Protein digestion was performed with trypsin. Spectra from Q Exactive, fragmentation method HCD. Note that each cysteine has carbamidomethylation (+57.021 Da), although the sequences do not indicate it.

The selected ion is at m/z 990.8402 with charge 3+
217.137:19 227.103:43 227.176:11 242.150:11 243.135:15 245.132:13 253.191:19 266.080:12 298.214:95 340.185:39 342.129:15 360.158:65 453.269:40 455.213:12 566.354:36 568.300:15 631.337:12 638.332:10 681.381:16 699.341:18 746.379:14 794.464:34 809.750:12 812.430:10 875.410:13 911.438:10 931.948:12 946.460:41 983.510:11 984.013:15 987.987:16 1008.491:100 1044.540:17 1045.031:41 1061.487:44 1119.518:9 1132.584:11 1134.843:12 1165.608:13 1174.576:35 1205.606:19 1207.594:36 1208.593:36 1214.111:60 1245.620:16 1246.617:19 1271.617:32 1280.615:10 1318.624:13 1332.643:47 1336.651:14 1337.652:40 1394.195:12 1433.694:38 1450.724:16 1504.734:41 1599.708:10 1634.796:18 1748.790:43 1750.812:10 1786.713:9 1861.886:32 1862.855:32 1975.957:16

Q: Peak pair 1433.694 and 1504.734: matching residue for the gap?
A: The interval measures 71.040 and matches alanine (A), residue mass 71.037.

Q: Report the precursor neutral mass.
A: The calculation (m/z − 1.00728) × 3 returns 2969.499 Da.

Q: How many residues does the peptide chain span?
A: 27 residues in total.

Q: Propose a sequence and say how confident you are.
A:
* ALLMDPEILLLDEATSALDAESEHFVK [0.99]

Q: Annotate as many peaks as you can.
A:
298.214: b3
340.185: internal PEI
342.129: internal DPE
360.158: internal LMD
453.269: internal PEIL
455.213: internal DPEI
566.354: internal PEILL
746.379: y6
875.410: y7
946.460: y8
987.987: y18^2
1044.540: y19^2
1061.487: y9
1165.608: y21^2
1174.576: y10
1205.606: y22-NH3^2
1214.111: y22^2
1245.620: y11
1246.617: y11+i
1271.617: y23^2
1280.615: b24-H2O^2
1332.643: y12
1433.694: y13
1504.734: y14
1748.790: y16
1861.886: y17

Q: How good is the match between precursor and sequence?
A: Error in ppm: +1.5 (calculated m/z 990.8387).

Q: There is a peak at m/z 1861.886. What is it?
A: The ion y17 accounts for m/z 1861.886: the last 17 residues (LDEATSALDAESEHFVK), charge 1+.